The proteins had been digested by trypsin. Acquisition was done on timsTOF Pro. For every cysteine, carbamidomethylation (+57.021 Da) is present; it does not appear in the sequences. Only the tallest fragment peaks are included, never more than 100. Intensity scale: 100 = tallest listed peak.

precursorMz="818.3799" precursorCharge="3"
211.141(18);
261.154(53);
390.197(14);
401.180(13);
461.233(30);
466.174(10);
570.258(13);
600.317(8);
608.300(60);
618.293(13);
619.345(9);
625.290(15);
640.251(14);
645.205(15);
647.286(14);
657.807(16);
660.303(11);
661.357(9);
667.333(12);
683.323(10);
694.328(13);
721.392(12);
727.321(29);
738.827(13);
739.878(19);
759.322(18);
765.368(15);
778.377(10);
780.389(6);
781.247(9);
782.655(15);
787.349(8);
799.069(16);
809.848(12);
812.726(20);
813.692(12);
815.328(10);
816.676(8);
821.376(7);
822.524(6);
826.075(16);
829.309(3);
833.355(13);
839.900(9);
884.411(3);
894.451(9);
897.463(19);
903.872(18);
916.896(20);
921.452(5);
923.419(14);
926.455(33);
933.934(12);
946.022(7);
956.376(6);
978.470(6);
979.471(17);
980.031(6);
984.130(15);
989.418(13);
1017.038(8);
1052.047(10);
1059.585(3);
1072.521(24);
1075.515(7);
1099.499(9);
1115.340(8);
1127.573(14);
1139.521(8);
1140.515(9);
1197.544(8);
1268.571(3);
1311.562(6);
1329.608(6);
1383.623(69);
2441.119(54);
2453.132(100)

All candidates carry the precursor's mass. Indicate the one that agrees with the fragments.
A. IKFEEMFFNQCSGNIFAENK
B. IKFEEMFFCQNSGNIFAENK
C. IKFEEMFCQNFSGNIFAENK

Option A.

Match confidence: 99%
Explained peaks: y2 = 261.154 | y3 = 390.197 | y4 = 461.233 | y10^2 = 570.258 | y5 = 608.300 | y11-18^2 = 625.290 | b10^2 = 657.807 | y6 = 721.392 | b6 = 778.377 | b13^2 = 809.848 | b15^2 = 923.419 | y9 = 979.471 | b8 = 1072.521 | y10 = 1139.521 | y10+i = 1140.515